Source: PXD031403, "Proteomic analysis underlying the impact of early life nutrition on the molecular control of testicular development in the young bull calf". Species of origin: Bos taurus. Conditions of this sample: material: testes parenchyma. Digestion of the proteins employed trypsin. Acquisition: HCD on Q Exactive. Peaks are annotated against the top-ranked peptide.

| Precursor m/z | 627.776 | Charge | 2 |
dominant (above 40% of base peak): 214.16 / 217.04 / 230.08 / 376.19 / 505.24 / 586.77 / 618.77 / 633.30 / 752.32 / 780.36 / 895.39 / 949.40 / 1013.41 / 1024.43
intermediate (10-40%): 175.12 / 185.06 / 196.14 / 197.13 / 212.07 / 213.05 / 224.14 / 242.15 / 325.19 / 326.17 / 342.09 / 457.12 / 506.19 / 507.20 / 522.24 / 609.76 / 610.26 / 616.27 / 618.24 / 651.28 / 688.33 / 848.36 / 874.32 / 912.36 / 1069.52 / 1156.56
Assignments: y1 175.12; y4 522.24; y5 651.28; y6 752.32; y7 912.36; y8 1013.41; y8++ 507.20; b2 242.15; y6-CH4SO 688.33; y7-CH4SO 848.36; y8-CH4SO 949.40; b2-H2O 224.14; b3-H2O 325.19; b3-NH3 326.17; a2 214.16; precursor-H2O++ 618.77
Possible peptides:
  QLTC(+57.02)TEEM(+15.99)AR - almost certain, 99%
Molecular formula: C48H83N15O20S2
Calculated monoisotopic mass: 1253.5380 Da
Protein match: Na(+)/H(+) exchange regulatory cofactor NHE-RF (NHERF2, G3N1L5)
Taxon: Bos taurus
Measured neutral mass: 1253.537 Da
Residues whose order the peaks leave open: Q1-L2, E7-A9
Likely interfering peptide: DNEDFQESNR (2+), giving b2 230.08; y3 376.19; y4 505.24; y5 633.30; y6 780.36; y7 895.39; y8 1024.43